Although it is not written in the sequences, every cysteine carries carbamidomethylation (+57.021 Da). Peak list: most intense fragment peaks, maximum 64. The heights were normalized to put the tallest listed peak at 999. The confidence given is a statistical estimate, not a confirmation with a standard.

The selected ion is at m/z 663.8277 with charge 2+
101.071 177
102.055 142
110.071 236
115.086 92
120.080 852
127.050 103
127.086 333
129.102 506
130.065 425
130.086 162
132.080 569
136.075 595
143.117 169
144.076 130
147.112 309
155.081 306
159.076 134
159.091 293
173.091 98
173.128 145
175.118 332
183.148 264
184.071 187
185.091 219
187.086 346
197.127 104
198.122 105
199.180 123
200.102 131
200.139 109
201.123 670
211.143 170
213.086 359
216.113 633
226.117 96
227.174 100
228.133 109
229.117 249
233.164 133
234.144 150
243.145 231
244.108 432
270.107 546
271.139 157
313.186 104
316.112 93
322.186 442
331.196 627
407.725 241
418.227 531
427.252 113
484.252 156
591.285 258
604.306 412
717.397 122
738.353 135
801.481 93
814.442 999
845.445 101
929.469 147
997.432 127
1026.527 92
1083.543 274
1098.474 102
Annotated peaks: 147.112 [y1 +K], 234.144 [y2 +S], 331.196 [y3 +P], 418.227 [y4 +S], 604.306 [y5 +W], 717.397 [y6 +I], 814.442 [y7 +P], 407.725 [y7(2+)], 929.469 [y8 +D], 1026.527 [y9 +P], 1083.543 [y10 +G], 244.108 [b2 +GW], 129.102 [y1-H2O], 130.086 [y1-NH3], 313.186 [y3-H2O], 216.113 [a2], 270.107 [internal GPD], 484.252 [internal PIWS], 159.091 [imm. W]
Rank 1: GWGPDPIWSPSK (high)
Modifications: none
Backbone bonds with an ion: 10 of 11
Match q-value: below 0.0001
Protein: Oxidoreductase FAD/NAD(P)-binding domain-containing protein (PTTT1_LOCUS20174, A0A8J9SUX6)
Position in protein: 2-13
Taxon: Phaeodactylum tricornutum

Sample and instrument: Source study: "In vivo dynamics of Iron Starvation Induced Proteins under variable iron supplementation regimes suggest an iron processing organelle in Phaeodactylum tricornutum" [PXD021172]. Organism(s): Phaeodactylum tricornutum. Cleaved with trypsin. Spectra from Q Exactive Plus.